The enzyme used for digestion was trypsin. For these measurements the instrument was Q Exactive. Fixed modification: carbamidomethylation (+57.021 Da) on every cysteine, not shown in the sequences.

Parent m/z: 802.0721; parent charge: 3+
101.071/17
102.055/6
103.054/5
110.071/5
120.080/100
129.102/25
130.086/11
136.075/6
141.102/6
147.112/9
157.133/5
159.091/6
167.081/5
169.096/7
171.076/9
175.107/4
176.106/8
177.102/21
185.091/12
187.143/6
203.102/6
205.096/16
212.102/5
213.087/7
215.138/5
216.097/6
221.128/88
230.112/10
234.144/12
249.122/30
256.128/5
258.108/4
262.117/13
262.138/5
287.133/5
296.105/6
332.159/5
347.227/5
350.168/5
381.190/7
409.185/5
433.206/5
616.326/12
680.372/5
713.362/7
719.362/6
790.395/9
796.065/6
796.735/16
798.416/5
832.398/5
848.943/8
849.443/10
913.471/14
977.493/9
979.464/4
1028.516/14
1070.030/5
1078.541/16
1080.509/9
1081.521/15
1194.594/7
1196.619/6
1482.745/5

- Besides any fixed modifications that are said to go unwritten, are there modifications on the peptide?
  No, there is none to report.

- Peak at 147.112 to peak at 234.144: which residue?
  The step is 87.032; serine (S) has residue mass 87.032 and matches it.

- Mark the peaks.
  y1	147.11
y2	234.14
y3	347.23
y5	680.37
y10	1196.62
y13	1482.75
y14(2+)	798.42
y15(2+)	848.94
y16(2+)	913.47
y17(2+)	977.49
y19(2+)	1078.54
y19(3+)	719.36
b2	249.12
b3	350.17
y1-H2O	129.10
y1-NH3	130.09
y19-NH3(2+)	1070.03
b3-H2O	332.16
b4-H2O	433.21
a2	221.13
parent-H2O(3+)	796.07
int TT-CO	175.11
int TT-H2O	185.09
int TI-CO	187.14
int TT	203.10
int TQ-H2O	212.10
int TI	215.14
int TN	216.10
int TQ	230.11
int QE	258.11
int TNA	287.13
immonium Q	101.07
immonium E	102.06
immonium F	120.08
immonium W	159.09
y15(2+) M+1	849.44

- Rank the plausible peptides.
  TFTTQETITNATSAKEWFLSK
Probability correct: 99%